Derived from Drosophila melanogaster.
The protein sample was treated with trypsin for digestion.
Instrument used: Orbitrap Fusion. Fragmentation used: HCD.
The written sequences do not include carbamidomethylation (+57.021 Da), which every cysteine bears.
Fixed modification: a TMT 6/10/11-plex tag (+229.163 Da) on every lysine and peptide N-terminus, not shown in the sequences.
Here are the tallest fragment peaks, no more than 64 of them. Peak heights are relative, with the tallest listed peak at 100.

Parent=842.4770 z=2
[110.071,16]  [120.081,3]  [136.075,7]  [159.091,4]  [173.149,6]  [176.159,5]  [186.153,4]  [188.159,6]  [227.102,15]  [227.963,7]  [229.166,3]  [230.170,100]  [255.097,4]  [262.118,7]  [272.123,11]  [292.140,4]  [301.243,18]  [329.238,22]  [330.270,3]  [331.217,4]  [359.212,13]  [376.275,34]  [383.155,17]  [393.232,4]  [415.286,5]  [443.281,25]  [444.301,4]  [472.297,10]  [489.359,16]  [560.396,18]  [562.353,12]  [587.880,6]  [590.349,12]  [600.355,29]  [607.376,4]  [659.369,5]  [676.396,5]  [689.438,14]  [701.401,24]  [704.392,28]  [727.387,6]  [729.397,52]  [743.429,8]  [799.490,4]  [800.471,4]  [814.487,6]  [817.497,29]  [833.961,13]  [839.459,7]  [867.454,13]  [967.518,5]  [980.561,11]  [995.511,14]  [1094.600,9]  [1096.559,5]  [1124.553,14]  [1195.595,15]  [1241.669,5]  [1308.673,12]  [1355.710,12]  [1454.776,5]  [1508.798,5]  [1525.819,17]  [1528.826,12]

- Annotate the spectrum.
  120.081 -> imm F | 136.075 -> imm Y | 230.170 -> whole tag | 262.118 -> internal-NF | 301.243 -> a1+ | 329.238 -> b1+ | 376.275 -> y1+ | 415.286 -> a2+ | 443.281 -> b2+ | 489.359 -> y2+ | 560.396 -> y3+ | 562.353 -> a3+ | 590.349 -> b3+ | 676.396 -> a4+ | 689.438 -> y4+ | 704.392 -> b4+ | 799.490 -> y5-H2O+ | 800.471 -> y5-NH3+ | 817.497 -> y5+ | 833.961 -> precursor-NH3++ | 839.459 -> a5+ | 867.454 -> b5+ | 967.518 -> a6+ | 980.561 -> y6+ | 995.511 -> b6+ | 1094.600 -> y7+ | 1096.559 -> a7+ | 1124.553 -> b7+ | 1195.595 -> b8+ | 1241.669 -> y8+ | 1308.673 -> b9+ | 1355.710 -> y9+

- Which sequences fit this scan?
  VNFNYQEALK
Estimated probability: 99%

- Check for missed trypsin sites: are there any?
  Zero.

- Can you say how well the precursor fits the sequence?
  Against the calculated m/z of 842.4772, the error is -0.2 ppm.

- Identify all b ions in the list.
  b1, b2, b3, b4, b5, b6, b7, b8 and b9.